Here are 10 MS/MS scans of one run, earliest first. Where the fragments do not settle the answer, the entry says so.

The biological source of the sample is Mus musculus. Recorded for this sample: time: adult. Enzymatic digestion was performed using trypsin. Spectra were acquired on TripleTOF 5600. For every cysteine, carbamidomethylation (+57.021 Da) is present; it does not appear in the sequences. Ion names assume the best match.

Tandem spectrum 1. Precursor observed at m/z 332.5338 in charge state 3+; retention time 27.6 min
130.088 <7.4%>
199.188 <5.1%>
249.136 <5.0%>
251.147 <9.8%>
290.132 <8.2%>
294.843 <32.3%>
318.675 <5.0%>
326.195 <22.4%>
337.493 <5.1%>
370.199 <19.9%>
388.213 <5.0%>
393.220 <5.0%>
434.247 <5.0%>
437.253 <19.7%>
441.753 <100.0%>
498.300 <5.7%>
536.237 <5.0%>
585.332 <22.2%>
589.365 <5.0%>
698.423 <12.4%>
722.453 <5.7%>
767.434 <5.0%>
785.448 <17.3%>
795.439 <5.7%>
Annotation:
585.33 y5
698.42 y6
785.45 y7
441.75 y8++
130.09 y1-NH3
767.43 y7-H2O
251.15 int(HI)
Call: IPSISTHIK (0.99)

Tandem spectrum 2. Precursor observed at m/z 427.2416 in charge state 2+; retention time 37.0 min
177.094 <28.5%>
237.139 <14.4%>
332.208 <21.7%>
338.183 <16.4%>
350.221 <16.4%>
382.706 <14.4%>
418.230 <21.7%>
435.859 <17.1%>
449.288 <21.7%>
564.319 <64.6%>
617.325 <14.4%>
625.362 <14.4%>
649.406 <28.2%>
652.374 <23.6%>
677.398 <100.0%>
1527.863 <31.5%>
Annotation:
237.14 b2
350.22 b3
449.29 b4
564.32 b5
677.40 b6
332.21 b3-H2O
649.41 a6
418.23 p-H2O++
Call: HVIVDLSA (0.99)

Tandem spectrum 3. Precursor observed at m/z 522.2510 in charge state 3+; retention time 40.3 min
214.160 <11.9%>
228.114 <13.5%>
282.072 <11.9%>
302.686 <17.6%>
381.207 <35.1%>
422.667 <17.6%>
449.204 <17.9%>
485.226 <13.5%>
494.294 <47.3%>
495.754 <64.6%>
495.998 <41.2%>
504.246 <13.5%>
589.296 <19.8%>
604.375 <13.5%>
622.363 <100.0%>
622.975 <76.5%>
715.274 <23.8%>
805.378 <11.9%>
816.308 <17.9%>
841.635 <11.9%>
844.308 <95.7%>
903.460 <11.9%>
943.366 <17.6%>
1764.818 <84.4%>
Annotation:
381.21 y3
494.29 y4
622.36 y5
715.27 b6
844.31 b7
422.67 b7++
943.37 b8
816.31 a7
Call: AFHEDDEVQLSFK (0.90)

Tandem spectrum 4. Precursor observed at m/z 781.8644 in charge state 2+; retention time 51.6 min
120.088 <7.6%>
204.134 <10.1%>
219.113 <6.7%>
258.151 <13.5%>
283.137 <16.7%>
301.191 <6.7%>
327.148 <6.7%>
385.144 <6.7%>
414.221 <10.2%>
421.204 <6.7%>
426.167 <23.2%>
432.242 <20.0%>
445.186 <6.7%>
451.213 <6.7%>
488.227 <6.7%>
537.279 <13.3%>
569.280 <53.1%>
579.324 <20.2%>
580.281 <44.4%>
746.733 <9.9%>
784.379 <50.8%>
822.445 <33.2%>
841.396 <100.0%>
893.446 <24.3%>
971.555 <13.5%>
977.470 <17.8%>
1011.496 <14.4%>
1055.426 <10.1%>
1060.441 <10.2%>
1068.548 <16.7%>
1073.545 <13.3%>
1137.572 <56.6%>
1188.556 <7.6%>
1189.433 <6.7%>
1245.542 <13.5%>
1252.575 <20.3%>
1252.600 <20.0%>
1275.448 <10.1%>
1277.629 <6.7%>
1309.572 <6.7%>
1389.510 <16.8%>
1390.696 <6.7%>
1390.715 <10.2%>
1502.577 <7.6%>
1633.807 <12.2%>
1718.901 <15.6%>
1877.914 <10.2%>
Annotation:
204.13 y2
432.24 y4
579.32 y5
822.45 y8
1137.57 y11
569.28 y11++
1252.60 y12
426.17 b3
Call: FYDPM(ox)AGSVFLDGK (0.90)

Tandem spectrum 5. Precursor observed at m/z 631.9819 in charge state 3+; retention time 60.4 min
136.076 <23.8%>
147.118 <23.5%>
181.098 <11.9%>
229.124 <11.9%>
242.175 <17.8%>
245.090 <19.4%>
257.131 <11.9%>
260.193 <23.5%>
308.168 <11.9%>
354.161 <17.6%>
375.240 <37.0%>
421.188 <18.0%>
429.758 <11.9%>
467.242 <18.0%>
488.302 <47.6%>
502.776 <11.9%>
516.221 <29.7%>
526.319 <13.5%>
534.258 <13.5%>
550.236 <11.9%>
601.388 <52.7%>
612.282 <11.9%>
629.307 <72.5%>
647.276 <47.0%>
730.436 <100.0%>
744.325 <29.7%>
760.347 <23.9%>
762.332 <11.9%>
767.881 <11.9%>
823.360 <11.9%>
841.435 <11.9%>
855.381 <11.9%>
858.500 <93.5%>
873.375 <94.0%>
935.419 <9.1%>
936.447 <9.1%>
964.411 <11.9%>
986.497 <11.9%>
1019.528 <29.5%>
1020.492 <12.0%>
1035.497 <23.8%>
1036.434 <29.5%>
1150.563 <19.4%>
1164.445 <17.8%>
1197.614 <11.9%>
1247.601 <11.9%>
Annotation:
260.19 y2
488.30 y4
601.39 y5
730.44 y6
858.50 y7
429.76 y7++
516.22 b4
629.31 b5
744.33 b6
873.38 b7
1036.43 b8
502.78 y8-NH3++
1247.60 y10-H2O
612.28 b5-NH3
855.38 b7-H2O
534.26 int(YQEL)
136.08 imm Y
Call: MQQQLDEYQELLDIK (0.99)

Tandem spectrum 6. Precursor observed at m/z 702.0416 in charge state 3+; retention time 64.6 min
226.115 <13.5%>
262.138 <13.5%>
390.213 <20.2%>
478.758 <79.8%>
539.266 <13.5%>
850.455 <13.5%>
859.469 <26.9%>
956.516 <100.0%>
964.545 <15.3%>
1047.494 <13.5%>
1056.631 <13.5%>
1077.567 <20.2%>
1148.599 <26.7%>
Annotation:
390.21 y3
859.47 y7
956.52 y8
478.76 y8++
1077.57 b10
1148.60 b11
Call: IPFTDIYIGGAPQEVLQSR (0.60) or something unlisted (0.40)

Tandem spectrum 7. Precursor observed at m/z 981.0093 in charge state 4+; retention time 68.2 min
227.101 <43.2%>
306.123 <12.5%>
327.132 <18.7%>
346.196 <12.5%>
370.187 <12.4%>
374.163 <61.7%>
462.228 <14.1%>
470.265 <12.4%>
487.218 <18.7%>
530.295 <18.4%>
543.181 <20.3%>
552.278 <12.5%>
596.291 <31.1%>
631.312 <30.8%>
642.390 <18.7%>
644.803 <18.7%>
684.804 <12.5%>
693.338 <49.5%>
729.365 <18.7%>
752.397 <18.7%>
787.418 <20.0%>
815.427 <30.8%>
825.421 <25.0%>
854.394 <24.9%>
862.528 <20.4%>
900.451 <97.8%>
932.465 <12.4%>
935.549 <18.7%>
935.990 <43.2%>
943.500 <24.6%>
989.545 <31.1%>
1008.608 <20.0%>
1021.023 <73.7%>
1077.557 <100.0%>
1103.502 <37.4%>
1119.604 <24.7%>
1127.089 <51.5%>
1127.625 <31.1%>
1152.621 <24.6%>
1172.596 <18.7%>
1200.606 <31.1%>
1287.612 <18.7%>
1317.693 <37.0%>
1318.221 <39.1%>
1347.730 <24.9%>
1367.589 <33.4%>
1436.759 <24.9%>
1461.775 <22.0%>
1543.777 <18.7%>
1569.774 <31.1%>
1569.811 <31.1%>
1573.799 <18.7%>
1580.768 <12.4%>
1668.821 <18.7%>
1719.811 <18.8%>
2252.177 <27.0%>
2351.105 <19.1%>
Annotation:
989.55 y8
1152.62 y9
1436.76 y11
1573.80 y12
787.42 y12++
900.45 y14++
1021.02 y17++
1077.56 y18++
1127.09 y19++
1317.69 y23++
815.43 b8
943.50 b9
1172.60 b11
1287.61 b12
1569.77 b15
1668.82 b16
1200.61 b33+++
227.10 int(PE)
327.13 int(DPN)
Call: ALPEFTGVQTQDPNAVVIGLAPEHFHYQLLNQAFR (0.90)

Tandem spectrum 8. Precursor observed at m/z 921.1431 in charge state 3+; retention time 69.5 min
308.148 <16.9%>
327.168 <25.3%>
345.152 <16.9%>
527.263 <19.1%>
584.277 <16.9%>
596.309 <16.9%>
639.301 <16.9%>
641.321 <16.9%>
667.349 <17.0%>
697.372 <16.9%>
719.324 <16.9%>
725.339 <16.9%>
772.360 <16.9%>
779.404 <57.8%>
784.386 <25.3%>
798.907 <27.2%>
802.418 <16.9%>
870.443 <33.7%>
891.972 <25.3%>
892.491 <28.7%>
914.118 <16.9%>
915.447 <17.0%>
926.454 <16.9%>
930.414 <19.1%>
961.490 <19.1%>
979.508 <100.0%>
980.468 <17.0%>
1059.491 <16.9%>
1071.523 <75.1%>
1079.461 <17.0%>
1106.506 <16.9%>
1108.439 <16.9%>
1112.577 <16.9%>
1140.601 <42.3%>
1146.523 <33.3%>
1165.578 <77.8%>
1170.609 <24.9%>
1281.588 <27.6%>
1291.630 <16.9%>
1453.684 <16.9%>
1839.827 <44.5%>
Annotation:
779.40 y6
892.49 y7
979.51 y8
1165.58 y9
870.44 b8
1140.60 b11
798.91 b16++
1112.58 b21++
802.42 y14-H2O++
697.37 b14-H2O++
926.45 b18-H2O++
915.45 p-NH3+++
345.15 int(AWS)
Call: GLHLYGTQGNVGLTNAWSIIQTDFR (0.90)

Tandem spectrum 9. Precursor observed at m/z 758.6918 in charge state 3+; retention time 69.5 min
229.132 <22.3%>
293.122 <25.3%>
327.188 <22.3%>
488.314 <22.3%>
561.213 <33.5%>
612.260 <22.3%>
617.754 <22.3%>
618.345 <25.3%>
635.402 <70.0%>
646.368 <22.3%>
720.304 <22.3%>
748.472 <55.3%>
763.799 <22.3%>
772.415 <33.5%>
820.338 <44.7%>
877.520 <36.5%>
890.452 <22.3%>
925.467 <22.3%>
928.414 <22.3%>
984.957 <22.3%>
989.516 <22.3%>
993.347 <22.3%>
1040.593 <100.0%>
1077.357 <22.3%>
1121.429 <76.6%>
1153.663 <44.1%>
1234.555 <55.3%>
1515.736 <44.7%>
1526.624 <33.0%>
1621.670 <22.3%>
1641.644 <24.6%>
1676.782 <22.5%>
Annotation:
488.31 y4
748.47 y6
877.52 y7
1040.59 y8
1153.66 y9
993.35 b8
1121.43 b9
561.21 b9++
617.75 b10++
1526.62 b12
763.80 b12++
820.34 b13++
1621.67 b13-H2O
Call: DRCQCTDGQIYEIFSLIR (0.90)

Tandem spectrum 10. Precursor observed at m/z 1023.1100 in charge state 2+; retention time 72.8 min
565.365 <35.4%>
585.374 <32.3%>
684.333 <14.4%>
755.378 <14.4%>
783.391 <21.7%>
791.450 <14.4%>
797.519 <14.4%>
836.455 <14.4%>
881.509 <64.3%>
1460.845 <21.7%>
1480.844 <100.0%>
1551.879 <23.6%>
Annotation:
797.52 y7
1480.84 y13
1551.88 y14
881.51 y16++
565.37 b6
1460.85 b14
684.33 int(PDMQVL)
Call: LVAPLAPDMQVLVIPLLDK (0.90)